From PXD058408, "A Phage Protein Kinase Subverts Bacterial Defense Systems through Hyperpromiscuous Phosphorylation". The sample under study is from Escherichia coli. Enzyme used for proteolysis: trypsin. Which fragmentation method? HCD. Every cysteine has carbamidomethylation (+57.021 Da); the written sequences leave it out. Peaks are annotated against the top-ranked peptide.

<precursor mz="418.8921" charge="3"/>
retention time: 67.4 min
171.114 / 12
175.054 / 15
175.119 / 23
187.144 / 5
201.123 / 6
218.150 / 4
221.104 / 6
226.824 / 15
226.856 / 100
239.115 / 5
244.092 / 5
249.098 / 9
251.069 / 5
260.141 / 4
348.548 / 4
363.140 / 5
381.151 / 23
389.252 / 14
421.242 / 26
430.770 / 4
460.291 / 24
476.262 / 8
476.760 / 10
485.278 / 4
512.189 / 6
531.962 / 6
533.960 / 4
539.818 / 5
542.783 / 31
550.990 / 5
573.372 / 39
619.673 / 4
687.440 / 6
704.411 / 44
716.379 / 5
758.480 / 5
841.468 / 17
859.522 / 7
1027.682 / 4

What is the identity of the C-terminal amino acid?
That is arginine (R).

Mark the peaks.
b(2) 171.114; y(1) 175.119; int. DQ 244.092; int. DQH 381.151; y(3) 389.252; y(7)++ 421.242; y(4) 460.291; y(8)-H2O++ 476.262; y(8)-NH3++ 476.760; y(9)++ 542.783; y(5) 573.372; y(6) 704.411; y(7) 841.468

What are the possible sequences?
{"GIDQHMLATLR": "99%"}

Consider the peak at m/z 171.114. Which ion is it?
At m/z 171.114: b(2), corresponding to the first 2 residues (GI), charge 1+.